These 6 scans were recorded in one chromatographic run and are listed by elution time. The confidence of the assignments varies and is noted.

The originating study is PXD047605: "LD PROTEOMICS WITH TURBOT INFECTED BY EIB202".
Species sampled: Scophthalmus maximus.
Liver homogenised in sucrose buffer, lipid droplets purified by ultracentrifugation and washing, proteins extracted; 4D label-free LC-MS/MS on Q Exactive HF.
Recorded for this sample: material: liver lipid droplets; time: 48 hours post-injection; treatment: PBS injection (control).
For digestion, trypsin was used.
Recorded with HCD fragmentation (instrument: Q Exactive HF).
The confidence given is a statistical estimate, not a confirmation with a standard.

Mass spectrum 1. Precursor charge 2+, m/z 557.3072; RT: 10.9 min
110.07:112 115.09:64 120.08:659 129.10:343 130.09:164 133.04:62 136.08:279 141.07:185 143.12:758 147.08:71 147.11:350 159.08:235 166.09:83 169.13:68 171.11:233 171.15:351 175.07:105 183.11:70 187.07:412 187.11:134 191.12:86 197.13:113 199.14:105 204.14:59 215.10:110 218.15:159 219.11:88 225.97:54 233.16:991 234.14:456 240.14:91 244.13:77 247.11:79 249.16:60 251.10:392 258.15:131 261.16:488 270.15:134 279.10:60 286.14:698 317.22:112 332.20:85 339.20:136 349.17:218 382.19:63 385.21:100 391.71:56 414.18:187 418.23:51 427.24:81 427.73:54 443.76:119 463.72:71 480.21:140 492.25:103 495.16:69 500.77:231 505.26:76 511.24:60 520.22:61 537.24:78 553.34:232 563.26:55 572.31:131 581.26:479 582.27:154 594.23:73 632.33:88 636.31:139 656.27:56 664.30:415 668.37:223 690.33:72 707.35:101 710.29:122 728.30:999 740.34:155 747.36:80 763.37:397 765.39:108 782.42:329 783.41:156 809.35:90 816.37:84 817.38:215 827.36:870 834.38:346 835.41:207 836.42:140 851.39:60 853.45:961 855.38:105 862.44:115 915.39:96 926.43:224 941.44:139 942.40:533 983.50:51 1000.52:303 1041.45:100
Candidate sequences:
#1 IFANN[Deamidated]HVVAK 98%
Chemical formula: C51H80N14O14
Peaks accounted for: 233.16 = a2; 853.45 = y8; 120.08 = immonium F; 261.16 = b2; 147.11 = y1; 129.10 = y1-H2O; 782.42 = y7; 1000.52 = y9; 553.34 = y5; 500.77 = y9++; 668.37 = y6; 130.09 = y1-NH3; 218.15 = y2; 836.42 = y8-NH3; 110.07 = immonium H; 317.22 = y3; 765.39 = y7-NH3; 492.25 = y9-NH3++; 332.20 = b3; 391.71 = y7++

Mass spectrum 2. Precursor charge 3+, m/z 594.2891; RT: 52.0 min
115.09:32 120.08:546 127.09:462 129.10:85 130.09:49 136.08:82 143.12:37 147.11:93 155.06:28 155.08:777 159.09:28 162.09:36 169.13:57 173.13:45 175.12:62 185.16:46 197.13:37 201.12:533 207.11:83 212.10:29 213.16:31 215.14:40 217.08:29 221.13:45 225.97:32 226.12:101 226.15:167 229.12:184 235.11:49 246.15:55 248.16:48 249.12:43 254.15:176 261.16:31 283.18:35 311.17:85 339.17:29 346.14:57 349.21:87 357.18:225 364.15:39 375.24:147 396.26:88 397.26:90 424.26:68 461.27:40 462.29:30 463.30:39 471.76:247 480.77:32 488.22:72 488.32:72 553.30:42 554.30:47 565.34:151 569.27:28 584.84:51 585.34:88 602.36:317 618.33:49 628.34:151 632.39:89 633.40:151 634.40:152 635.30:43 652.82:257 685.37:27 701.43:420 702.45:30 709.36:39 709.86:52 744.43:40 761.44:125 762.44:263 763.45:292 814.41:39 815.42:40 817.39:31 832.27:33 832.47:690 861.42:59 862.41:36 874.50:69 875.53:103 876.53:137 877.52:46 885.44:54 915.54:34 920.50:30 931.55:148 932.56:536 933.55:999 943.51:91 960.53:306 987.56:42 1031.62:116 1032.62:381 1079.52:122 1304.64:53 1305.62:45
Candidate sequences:
#1 FSELPQFADYLH[Carbamidomethyl]EK 25%
#2 FSELPQFAD[Carbamidomethyl]YLHEK 10%
The doubt is over which residue is modified.
Peaks accounted for, assuming the first: 120.08 = immonium F; 652.82 = y10++; 1079.52 = y8; 147.11 = y1; 129.10 = y1-H2O; 207.11 = a2; 136.08 = immonium Y; 861.42 = y6; 346.14 = b3-H2O; 1304.64 = y10; 709.86 = y11++ isotope; 235.11 = b2; 130.09 = y1-NH3; 709.36 = y11++; 364.15 = b3; 817.39 = y13++

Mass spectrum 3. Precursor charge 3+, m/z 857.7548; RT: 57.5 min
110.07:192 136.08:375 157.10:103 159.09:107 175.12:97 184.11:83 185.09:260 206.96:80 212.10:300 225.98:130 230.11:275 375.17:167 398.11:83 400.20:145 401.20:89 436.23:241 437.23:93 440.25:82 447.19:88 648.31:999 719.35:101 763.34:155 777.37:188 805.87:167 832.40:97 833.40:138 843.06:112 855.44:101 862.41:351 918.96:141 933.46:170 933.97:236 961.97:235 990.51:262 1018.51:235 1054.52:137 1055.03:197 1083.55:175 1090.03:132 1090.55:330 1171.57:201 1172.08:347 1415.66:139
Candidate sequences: no confident match

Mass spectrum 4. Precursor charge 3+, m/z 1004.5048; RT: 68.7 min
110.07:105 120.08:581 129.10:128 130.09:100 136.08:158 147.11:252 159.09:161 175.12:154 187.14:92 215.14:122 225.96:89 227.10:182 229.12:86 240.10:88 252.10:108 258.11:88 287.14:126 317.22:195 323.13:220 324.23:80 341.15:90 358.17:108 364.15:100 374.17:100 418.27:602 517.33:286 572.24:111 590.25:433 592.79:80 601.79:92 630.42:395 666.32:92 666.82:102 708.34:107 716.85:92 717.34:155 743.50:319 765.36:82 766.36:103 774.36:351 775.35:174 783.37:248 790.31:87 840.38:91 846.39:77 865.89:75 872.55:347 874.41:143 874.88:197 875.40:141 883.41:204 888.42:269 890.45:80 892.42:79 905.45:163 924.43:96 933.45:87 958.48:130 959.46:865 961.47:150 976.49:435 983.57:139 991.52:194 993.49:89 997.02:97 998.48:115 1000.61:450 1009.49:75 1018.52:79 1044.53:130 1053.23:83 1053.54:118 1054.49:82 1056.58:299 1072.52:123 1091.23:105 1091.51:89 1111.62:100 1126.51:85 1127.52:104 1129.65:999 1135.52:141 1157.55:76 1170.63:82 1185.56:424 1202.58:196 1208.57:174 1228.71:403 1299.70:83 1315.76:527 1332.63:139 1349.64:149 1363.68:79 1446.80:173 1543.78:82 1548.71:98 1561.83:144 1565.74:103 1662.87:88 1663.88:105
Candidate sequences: unidentified

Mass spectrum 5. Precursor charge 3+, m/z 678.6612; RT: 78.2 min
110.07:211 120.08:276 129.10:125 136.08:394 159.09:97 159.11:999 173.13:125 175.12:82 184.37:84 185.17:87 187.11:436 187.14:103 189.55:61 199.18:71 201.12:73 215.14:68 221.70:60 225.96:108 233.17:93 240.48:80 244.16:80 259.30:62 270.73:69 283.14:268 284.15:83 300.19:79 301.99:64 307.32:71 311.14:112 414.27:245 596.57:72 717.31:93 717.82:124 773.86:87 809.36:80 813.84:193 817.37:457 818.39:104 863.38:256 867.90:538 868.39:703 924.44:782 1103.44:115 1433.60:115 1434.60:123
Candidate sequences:
#1 SVITSIFDNLDYDDIGPK, carrying a sodium ion in place of a proton (+21.982 Da) at an undetermined site 40%
Peaks accounted for: 159.11 = a2; 924.44 = y16++; 868.39 = y15++ isotope; 867.90 = y15++; 817.37 = y14++; 187.11 = b2; 136.08 = immonium Y; 120.08 = immonium F; 414.27 = y4; 129.10 = y1-H2O; 173.13 = int SI-CO; 1434.60 = y12 isotope; 1433.60 = y12; 187.14 = int IT-CO; 717.31 = y12++; 773.86 = y13++; 244.16 = y2; 300.19 = b3; 201.12 = int SI; 215.14 = int IT

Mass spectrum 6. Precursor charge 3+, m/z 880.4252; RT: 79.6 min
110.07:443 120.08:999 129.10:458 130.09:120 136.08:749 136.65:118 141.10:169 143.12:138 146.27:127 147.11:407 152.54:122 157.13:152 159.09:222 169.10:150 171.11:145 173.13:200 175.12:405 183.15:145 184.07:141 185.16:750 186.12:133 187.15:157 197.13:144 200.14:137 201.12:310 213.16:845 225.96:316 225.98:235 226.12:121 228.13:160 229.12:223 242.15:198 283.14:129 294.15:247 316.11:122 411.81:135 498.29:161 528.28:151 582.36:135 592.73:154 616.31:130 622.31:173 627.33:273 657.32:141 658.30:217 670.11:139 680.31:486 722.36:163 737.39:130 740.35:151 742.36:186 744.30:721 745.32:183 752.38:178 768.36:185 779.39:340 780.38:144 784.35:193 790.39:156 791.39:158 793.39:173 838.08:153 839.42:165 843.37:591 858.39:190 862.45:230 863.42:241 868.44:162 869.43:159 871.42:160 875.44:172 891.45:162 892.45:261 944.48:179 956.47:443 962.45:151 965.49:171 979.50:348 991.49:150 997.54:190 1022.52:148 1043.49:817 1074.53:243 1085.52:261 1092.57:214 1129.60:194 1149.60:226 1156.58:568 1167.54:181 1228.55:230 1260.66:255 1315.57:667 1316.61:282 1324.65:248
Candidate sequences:
#1 VLVDAEYTYM[Oxidation]NPALSLVTM[Dioxidation]AMMK 40%
#2 VLVDAEYTYM[Oxidation]NPALSLVTMAM[Dioxidation]MK 25%
#3 VLVDAEYTYM[Oxidation]NPALSLVTMAMM[Dioxidation]K 20%
The doubt is over which residue is modified.
Peaks accounted for, assuming the first: 213.16 = b2; 1043.49 = y9; 185.16 = a2; 136.08 = immonium Y; 744.30 = y6; 1315.57 = b11; 843.37 = y7; 1156.58 = y10; 129.10 = y1-H2O; 956.47 = y8; 147.11 = y1; 627.33 = b6; 1324.65 = y12; 793.39 = y14++; 891.45 = b8; 498.29 = b5; 790.39 = b7; 283.14 = int NPA; 316.11 = int DAE; 130.09 = y1-NH3